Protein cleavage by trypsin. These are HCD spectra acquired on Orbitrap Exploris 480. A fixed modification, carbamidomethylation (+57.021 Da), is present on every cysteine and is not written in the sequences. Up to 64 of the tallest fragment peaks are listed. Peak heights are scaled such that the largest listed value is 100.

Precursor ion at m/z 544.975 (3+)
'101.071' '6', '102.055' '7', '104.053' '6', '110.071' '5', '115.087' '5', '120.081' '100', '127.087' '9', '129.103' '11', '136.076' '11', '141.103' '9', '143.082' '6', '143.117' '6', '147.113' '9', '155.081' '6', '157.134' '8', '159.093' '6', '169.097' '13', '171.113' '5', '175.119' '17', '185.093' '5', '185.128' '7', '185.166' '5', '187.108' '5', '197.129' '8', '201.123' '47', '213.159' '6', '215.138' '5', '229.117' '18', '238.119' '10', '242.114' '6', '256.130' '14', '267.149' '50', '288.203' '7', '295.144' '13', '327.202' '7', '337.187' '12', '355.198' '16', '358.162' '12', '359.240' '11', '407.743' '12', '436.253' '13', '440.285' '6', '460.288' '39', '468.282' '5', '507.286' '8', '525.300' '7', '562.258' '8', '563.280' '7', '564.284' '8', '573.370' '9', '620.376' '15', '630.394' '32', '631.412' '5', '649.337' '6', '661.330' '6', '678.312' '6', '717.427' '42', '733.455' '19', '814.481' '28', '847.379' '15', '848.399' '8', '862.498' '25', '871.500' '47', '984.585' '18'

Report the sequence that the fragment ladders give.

Taking the precursor at m/z 544.975 with its charge of 3+, we get a neutral mass of 1631.903 Da.

y series, reading in from the C-terminus, initial value water plus a proton (19.018):
y1 175.119: +156.101 = R
y2 288.203: +113.084 = L/I
y3 359.240: +71.037 = A
y4 460.288: +101.048 = T
y5 573.370: +113.082 = L/I
y6 630.394: +57.024 = G
y7 717.427: +87.033 = S
y8 814.481: +97.054 = P
y9 871.500: +57.019 = G
y10 984.585: +113.085 = L/I
Step from the last y ion to MH+: 648.33 = a gap that this step does not resolve

b-ion ladder, read starting at the N-terminus, from a single proton (1.007):
b2 295.144: +294.137 = a mass that would fit F + F
b? 649.337: +354.193 = a gap that this step does not resolve

What the steps support is <gap 294.137><gap 354.193>LGPSGLTALR; they leave the rest open. L stands for leucine or isoleucine, which have the same mass.

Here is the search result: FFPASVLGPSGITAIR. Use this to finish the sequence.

FF weighs 294.137, for the gap of 294.137.
PASV weighs 354.190, for the gap of 354.193.
Whole peptide: calculated 1631.904 Da, measured 1631.903.

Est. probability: 99%
Assignments: {"175.119": "y1", "288.203": "y2", "359.240": "y3", "460.288": "y4", "573.370": "y5", "630.394": "y6", "717.427": "y7", "814.481": "y8", "407.743": "y8²⁺", "871.500": "y9", "436.253": "y9²⁺", "984.585": "y10", "295.144": "b2", "649.337": "b6", "267.149": "a2", "127.087": "GP-CO internal", "141.103": "PA-CO internal", "143.117": "LG-CO internal", "155.081": "GP internal", "157.134": "AI-CO internal", "169.097": "PA internal", "171.113": "LG internal", "185.093": "PS internal", "185.128": "AI internal", "185.166": "VL-CO internal", "187.108": "SV internal", "197.129": "IT-H2O internal", "213.159": "VL internal", "215.138": "IT internal", "238.119": "PAS-H2O internal", "242.114": "GPS internal", "256.130": "PAS internal", "355.198": "PASV internal", "468.282": "PASVL internal", "525.300": "PASVLG internal", "120.081": "immonium F"}